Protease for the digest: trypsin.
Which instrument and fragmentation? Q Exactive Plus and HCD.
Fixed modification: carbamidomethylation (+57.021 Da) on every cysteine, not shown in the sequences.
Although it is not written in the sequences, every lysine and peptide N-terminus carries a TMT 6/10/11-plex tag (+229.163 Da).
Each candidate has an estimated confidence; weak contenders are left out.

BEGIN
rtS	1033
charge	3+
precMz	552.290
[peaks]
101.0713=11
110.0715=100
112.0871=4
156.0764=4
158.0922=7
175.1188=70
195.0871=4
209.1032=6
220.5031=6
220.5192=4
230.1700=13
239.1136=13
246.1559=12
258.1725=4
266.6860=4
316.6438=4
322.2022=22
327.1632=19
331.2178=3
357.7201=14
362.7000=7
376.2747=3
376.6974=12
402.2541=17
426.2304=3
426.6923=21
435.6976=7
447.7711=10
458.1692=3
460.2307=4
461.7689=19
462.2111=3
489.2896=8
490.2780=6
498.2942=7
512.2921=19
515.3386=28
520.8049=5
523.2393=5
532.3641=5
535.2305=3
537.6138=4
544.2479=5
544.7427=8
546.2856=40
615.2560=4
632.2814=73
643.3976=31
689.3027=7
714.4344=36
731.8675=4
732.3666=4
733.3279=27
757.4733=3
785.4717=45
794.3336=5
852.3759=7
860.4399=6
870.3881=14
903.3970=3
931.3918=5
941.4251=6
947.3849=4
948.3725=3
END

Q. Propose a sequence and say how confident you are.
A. TALQAAHTPNMDR
Match confidence: almost certain

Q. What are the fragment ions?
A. 101.0713 imm. Q | 110.0715 imm. H | 112.0871 imm. R-17 | 158.0922 y1-17 | 175.1188 y1 | 209.1032 AH internal | 230.1700 intact tag | 239.1136 HT internal | 316.6438 y5^2 | 331.2178 b1 | 402.2541 b2 | 426.6923 y7-18^2 | 435.6976 y7^2 | 458.1692 PNMD internal | 461.7689 b7^2 | 462.2111 y8-18^2 | 512.2921 b8^2 | 515.3386 b3 | 535.2305 y4 | 546.2856 prec-18^3 | 615.2560 y5-17 | 632.2814 y5 | 643.3976 b4 | 714.4344 b5 | 731.8675 b12-18^2 | 732.3666 b12-17^2 | 733.3279 y6 | 757.4733 a6 | 785.4717 b6 | 852.3759 y7-18 | 870.3881 y7 | 941.4251 y8

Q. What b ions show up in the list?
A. b1, b2, b3, b4, b5, b6, b7 and b8.